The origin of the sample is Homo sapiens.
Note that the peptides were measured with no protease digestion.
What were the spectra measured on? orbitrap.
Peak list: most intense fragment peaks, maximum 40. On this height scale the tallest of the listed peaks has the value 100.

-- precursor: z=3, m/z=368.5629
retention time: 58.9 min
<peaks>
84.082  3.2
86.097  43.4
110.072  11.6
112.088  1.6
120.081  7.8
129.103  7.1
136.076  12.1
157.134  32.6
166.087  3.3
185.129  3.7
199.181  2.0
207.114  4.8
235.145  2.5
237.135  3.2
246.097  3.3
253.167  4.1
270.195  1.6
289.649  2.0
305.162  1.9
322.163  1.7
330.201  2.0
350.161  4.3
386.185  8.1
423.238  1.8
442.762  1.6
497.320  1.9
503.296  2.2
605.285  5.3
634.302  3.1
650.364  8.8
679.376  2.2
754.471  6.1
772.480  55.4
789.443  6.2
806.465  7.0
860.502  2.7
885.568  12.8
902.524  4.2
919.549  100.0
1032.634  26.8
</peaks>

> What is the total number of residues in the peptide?
10 residues in total.

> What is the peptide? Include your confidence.
AIIRGGLTRF
Confidence in the match: 0.99
Close rivals: none in contention

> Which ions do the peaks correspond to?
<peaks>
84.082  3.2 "n/a"
86.097  43.4 "imm. L/I"
110.072  11.6 "n/a"
112.088  1.6 "imm. R-NH3"
120.081  7.8 "imm. F"
129.103  7.1 "n/a"
136.076  12.1 "n/a"
157.134  32.6 "a2"
166.087  3.3 "y1"
185.129  3.7 "b2"
199.181  2.0 "n/a"
207.114  4.8 "n/a"
235.145  2.5 "n/a"
237.135  3.2 "n/a"
246.097  3.3 "n/a"
253.167  4.1 "n/a"
270.195  1.6 "int IR"
289.649  2.0 "n/a"
305.162  1.9 "y2-NH3"
322.163  1.7 "n/a"
330.201  2.0 "n/a"
350.161  4.3 "n/a"
386.185  8.1 "n/a"
423.238  1.8 "y3"
442.762  1.6 "n/a"
497.320  1.9 "n/a"
503.296  2.2 "n/a"
605.285  5.3 "n/a"
634.302  3.1 "n/a"
650.364  8.8 "y6"
679.376  2.2 "n/a"
754.471  6.1 "n/a"
772.480  55.4 "n/a"
789.443  6.2 "y7-NH3"
806.465  7.0 "y7"
860.502  2.7 "n/a"
885.568  12.8 "n/a"
902.524  4.2 "y8-NH3"
919.549  100.0 "y8"
1032.634  26.8 "y9"
</peaks>